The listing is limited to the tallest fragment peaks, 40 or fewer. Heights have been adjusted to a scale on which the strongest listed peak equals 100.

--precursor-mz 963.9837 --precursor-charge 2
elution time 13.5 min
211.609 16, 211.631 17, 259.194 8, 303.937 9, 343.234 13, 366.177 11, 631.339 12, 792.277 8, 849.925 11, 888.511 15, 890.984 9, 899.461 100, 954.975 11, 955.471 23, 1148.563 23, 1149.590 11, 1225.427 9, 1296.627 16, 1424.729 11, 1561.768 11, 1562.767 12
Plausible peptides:
1) EVHHKNWHEVNSSPVK (90%)
Monoisotopic mass: 1925.9496 Da
Bond coverage: 7 of 15
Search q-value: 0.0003
Protein: Myomesin 2 (Myom2, Q14BI5)
Position in protein: 751-766
Taxon: Mus musculus
Fragment matches:
y3: 343.234
b3: 366.177
b5: 631.339
y14 2+: 849.925
y15 2+: 899.461
parent-H2O 2+: 954.975
parent-NH3 2+: 955.471
b10: 1296.627
y12: 1424.729

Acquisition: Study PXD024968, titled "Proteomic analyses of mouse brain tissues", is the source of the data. The biological source of the sample is Mus musculus. The digesting enzyme was trypsin. The instrument was Q Exactive HF, and the fragmentation method was HCD.